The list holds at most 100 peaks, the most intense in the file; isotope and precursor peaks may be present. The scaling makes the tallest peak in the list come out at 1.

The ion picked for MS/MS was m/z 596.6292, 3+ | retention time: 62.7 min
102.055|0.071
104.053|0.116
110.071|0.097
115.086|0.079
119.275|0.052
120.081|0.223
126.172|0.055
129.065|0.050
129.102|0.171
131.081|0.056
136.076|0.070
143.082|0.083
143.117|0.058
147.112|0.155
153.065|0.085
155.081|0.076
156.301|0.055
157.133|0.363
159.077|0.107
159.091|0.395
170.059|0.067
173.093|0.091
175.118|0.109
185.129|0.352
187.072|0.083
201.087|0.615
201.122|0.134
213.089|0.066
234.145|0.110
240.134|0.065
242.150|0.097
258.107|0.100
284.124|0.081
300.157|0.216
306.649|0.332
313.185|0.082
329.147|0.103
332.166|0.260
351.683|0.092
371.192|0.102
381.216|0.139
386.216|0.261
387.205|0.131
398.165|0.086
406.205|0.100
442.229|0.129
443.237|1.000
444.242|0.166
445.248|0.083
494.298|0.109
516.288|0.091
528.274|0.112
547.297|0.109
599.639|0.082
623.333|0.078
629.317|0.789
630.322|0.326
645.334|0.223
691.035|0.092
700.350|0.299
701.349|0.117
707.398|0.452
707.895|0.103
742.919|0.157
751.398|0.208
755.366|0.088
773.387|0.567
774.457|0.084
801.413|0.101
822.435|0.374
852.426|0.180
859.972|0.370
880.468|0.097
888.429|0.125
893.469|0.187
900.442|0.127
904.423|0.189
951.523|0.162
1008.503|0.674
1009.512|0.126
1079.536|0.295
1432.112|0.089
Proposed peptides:
- GTGAQLAETASTAWGGPGR (99%)
Modifications: none; Elemental formula: C75H118N24O27; Cleavages seen: 9 of 18; Protein: RNA recognition motif-containing protein (TGME49_294710, A0A125YVJ3); Location: 974-992; Observed mass: 1786.866 Da
Ions assigned:
ion	m/z
imm E	102.055
a2	131.081
b2	159.077
imm W	159.091
y1	175.118
y6-NH3^2+	306.649
internal AQL	313.185
y4	386.216
b5-NH3	398.165
y5	443.237
y5 iso1	444.242
y5 iso2	445.248
b6	528.274
y6	629.317
y6 iso1	630.322
y7	700.350
y7 iso1	701.349
y8	801.413
y9	888.429
b10	900.442
Looks chimeric with: LADAAQELFSK (2+, m/z 596.81): y1 147.112, b2 185.129, y2 234.145, b3 300.157, b4 371.192, y3 381.216, b5 442.229, y4 494.298, y6 751.398, y7 822.435, y8 893.469, y9 1008.503, y10 1079.536

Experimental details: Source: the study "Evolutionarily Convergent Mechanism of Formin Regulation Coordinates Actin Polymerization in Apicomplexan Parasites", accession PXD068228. The sample was obtained from Toxoplasma gondii ME49. Recorded for this sample: strain: ME49; extract: in-gel tryptic digest. Protein digestion was performed with trypsin. For these measurements the instrument was Orbitrap Eclipse.